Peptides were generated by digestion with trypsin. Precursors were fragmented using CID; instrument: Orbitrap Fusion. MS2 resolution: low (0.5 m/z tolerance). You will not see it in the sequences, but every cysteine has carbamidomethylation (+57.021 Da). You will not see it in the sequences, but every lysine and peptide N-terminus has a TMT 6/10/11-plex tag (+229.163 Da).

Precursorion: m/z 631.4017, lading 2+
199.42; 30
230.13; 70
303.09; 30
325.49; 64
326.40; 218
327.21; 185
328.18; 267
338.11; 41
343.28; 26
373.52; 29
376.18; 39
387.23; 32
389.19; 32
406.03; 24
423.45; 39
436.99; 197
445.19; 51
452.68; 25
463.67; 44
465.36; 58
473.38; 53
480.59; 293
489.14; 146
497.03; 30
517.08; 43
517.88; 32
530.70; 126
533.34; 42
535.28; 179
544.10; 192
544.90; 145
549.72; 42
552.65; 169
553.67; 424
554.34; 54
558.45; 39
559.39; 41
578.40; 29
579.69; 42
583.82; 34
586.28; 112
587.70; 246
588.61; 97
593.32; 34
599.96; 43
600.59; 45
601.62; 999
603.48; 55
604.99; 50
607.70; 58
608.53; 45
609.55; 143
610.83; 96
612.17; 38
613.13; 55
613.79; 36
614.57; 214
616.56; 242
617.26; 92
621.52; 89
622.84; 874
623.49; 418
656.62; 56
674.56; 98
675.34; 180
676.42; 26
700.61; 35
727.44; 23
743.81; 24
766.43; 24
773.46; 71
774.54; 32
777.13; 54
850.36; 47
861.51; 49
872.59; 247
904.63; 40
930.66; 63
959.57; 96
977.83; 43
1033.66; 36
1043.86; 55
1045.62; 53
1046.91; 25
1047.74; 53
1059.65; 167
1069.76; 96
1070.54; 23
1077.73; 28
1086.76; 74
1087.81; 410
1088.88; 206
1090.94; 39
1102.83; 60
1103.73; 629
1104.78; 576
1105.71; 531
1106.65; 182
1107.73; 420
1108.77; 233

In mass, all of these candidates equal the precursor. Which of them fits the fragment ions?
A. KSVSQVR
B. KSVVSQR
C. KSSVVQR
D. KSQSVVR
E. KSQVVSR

It's B: KSVVSQR. b and y ion matches: 9 for A, 13 for B, 10 for C, 9 for D and 7 for E.

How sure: strong, 95%
Matched peaks:
y2	303.09
b4 2+	436.99
b5 2+	480.59
y4	489.14
a1	559.39
b1	587.70
b1 iso1	588.61
prec-H2O 2+	622.84
b2-H2O	656.62
b2	674.56
y6	675.34
y6 iso1	676.42
b3	773.46
b3 iso1	774.54
b4	872.59
b5	959.57
b6-H2O	1069.76
b6	1087.81
b6 iso1	1088.88